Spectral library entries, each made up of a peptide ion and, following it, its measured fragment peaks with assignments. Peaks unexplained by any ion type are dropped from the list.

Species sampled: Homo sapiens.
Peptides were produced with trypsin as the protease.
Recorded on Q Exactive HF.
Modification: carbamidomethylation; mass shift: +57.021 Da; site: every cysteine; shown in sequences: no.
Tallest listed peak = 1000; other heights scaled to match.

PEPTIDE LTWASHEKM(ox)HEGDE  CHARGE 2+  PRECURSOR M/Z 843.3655
110.0713 (202) immonium H
159.0912 (824) immonium W
187.1429 (152) a2+
215.1384 (183) b2+
383.2056 (325) b3-H2O+
586.2031 (244) y5+
683.8116 (153) b11++
704.2968 (271) y12-CH4SO++
736.2968 (222) y12++
754.8214 (140) y13-CH4SO++
769.8362 (230) b13++
786.8209 (153) y13++
797.3364 (137) y7-CH4SO+
811.3655 (1000) prec-CH4SO++
825.3932 (304) b7+
834.3581 (333) prec-H2O++
1127.4546 (168) y9+
1150.4678 (216) y10-CH4SO+
1214.4756 (134) y10+
1221.5109 (138) y11-CH4SO+
1285.5011 (122) y11+
ID confidence: near certain, 99%